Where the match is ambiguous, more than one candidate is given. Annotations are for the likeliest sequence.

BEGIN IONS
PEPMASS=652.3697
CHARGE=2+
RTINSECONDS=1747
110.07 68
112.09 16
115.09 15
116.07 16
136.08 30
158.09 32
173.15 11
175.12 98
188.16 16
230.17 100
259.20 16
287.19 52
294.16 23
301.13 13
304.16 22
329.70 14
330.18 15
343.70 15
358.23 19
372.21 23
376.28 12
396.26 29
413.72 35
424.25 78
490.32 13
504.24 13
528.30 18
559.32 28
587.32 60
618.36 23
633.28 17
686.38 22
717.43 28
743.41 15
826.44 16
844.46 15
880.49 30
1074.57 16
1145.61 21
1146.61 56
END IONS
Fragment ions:
110.07 → Imm-H
112.09 → Imm-R-NH3
136.08 → Imm-Y
158.09 → y1-NH3
175.12 → y1
230.17 → intact tag
259.20 → a1
287.19 → b1
301.13 → internal-HY
330.18 → y3-NH3
372.21 → b5^2
396.26 → a2
413.72 → b6-H2O^2
424.25 → b2
559.32 → a3
587.32 → b3
618.36 → y6
686.38 → b4
717.43 → y7
743.41 → b5
826.44 → b6-H2O
844.46 → b6
880.49 → y8
Peptide call: [+229.1629]-GHYVGTLTAR - 0.99
Modifications: a TMT 6/10/11-plex tag on the N-terminus | Molecular formula: C55[13C]4H95N16[15N]O16 | Calculated mass: 1302.7247 Da | Cleavages seen: 7 of 9 | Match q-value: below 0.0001 | From protein: Nebulin (Neb, A0A571BF58) | Location: 4741-4750 | Precursor neutral mass: 1302.725 Da | Residues the ladder does not order: L7-A9

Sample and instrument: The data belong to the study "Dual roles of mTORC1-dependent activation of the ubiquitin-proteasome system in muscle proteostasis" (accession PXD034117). Sample organism: Mus musculus. The sample: material: skeletal muscle. Digestion of the proteins employed trypsin. The experiment used Q Exactive HF as its mass spectrometer.